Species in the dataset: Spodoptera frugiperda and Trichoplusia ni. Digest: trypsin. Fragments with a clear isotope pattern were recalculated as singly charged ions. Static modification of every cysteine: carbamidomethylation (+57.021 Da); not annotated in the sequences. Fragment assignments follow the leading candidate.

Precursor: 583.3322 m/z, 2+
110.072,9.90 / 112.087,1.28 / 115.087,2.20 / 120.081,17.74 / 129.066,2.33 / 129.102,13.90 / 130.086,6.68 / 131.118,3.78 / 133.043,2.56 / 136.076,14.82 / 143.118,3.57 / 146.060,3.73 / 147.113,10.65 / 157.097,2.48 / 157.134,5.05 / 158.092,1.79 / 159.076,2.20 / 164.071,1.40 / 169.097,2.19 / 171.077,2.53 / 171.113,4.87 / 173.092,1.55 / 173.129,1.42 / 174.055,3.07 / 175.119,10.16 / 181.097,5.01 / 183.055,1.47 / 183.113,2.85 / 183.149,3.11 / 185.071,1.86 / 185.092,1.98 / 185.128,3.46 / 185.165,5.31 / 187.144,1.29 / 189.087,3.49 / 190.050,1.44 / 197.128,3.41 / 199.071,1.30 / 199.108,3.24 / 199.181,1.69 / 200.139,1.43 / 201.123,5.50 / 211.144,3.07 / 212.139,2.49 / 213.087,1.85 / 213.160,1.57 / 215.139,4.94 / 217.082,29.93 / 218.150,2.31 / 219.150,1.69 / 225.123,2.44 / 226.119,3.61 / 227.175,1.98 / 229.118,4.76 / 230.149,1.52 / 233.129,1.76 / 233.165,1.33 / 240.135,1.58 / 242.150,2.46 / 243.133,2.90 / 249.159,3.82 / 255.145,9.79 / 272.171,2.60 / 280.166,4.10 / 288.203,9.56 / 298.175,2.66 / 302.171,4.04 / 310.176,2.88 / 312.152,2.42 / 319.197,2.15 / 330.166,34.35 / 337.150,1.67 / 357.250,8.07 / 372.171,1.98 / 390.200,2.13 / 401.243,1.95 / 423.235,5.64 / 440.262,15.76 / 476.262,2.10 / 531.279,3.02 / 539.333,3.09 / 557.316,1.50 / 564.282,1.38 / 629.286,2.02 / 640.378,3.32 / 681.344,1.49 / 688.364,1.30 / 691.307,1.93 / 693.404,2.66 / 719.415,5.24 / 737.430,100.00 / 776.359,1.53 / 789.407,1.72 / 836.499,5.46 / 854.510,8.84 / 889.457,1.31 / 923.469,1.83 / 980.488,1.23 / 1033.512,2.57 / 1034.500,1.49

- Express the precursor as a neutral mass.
  The neutral mass is 1164.650 Da, from (m/z − 1.00728) × 2.

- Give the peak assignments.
  175.119 y1, 272.171 y2, 440.262 y4, 539.333 y5, 640.378 y6, 737.430 y7, 836.499 y8, 217.082 b2, 330.166 b3, 158.092 y1-NH3, 255.145 y2-NH3, 423.235 y4-NH3, 719.415 y7-H2O, 199.071 b2-H2O, 312.152 b3-H2O, 189.087 a2, 302.171 a3, 169.097 int(PA), 171.113 int(PT-CO), 173.129 int(TV-CO), 181.097 int(PT-H2O), 183.113 int(TV-H2O), 185.165 int(LV-CO), 197.128 int(VP), 199.108 int(PT), 201.123 int(TV), 213.160 int(LV), 229.118 int(DL), 280.166 int(VPT-H2O), 298.175 int(VPT), 112.087 R-NH3 immonium

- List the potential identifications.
  1. TDLVPTVPAPR (99%)

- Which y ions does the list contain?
  y1, y2, y4, y5, y6, y7 and y8.

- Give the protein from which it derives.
  MAP7 domain-containing protein 1 isoform X1 (LOC118278271, A0A9R0DHD3, Spodoptera frugiperda), residues 221 to 231; the same sequence is also encoded elsewhere (other genes: 2).

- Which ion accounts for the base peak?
  That peak, m/z 737.430, is y7: the last 7 residues (PTVPAPR), charge 1+.

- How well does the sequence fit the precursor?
  The deviation from the calculated m/z of 583.3324 is -0.4 ppm.